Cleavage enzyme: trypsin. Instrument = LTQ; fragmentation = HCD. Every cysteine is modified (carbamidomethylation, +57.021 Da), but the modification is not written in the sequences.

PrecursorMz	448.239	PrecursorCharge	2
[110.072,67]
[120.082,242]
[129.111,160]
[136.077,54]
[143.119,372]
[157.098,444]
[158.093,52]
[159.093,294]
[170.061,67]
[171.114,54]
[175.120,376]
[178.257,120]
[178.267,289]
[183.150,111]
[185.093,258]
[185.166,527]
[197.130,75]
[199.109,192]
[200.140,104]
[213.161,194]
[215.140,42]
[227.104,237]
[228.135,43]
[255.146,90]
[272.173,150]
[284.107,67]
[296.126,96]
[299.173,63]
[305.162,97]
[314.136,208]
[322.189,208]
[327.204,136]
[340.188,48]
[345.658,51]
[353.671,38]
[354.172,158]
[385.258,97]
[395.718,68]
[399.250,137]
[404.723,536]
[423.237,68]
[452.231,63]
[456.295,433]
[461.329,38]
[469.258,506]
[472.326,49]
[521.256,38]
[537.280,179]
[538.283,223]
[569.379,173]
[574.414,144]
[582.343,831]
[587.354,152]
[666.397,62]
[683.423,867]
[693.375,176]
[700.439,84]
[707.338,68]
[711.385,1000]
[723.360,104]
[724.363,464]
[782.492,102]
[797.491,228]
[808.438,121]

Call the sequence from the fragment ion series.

The 2+ precursor ion, m/z 448.239, has neutral mass 894.463 Da.

y series read C-terminus first; origin at water plus a proton (19.018):
y1 175.120: +156.102 = R
y2 322.189: +147.069 = F
y3 469.258: +147.069 = F
y4 582.343: +113.085 = L/I
y5 711.385: +129.042 = E
y6 808.438: +97.053 = P
Spacing between the final y ion and MH+: 87.03 = S

We read the b series from the N-terminus, starting from a proton (1.007):
b2 185.093: +184.086 = possibly P + S
b3 314.136: +129.043 = E

The spectrum is assigned to SPELFFR, calculated mass 894.460 Da. The masses do not tell L from I, so that choice is not read from the ladders.

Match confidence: 0.99
Assigned peaks:
120.08  immonium F
157.10  a(2)
158.09  y(1)-NH3
175.12  y(1)
185.09  b(2)
199.11  internal-PE-CO
227.10  internal-PE
296.13  b(3)-H2O
305.16  y(2)-NH3
314.14  b(3)
322.19  y(2)
340.19  internal-PEL
395.72  y(6)-H2O++
404.72  y(6)++
452.23  y(3)-NH3
469.26  y(3)
582.34  y(4)
693.38  y(5)-H2O
711.39  y(5)
808.44  y(6)
Likely co-fragmented peptide: LVNIALPR, charge 2, m/z 448.29; its peaks: b(2) 213.16, y(2) 272.17, b(3) 327.20, y(3) 385.26, y(4) 456.30, y(5) 569.38, y(6) 683.42, y(7) 782.49